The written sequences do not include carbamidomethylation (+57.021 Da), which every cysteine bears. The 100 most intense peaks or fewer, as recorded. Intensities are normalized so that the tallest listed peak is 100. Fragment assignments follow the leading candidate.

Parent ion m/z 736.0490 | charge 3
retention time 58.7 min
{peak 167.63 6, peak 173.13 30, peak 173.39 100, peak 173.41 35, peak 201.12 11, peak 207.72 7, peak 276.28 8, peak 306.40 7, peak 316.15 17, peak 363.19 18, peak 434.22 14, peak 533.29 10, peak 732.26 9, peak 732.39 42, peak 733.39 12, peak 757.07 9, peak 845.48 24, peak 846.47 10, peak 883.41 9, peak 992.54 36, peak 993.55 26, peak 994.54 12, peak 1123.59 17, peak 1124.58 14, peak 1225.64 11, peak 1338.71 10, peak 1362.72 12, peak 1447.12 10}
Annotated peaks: y3 = 363.19, y4 = 434.22, y5 = 533.29, y7 = 732.39, y8 = 845.48, y9 = 992.54, y10 = 1123.59, b2 = 201.12, b3 = 316.15, a2 = 173.13, y9 iso1 = 993.55, y10 iso1 = 1124.58
Match: SIDVDPLELTMFLAQVATDK
Certainty: probable
Runners-up: -
Mods: none; Chemical formula: C98H160N22O33S; Monoisotopic mass: 2205.1239 Da; Intensity explained: 49%; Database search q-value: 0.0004; Protein: Ribosomal silencing factor RsfS (rsfS, A0A0D8FYF7); Protein positions: 27-46; Species: Ferrimicrobium acidiphilum

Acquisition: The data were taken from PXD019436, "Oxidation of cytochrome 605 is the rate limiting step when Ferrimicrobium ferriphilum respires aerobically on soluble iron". Sample origin: Ferrimicrobium acidiphilum DSM 19497. Sample conditions: run type: fraction series; strain: DSM 19497; material: cells; fraction: basic reverse phase fraction 03. Digestion protease: trypsin. Data were collected with HCD fragmentation on Orbitrap Fusion.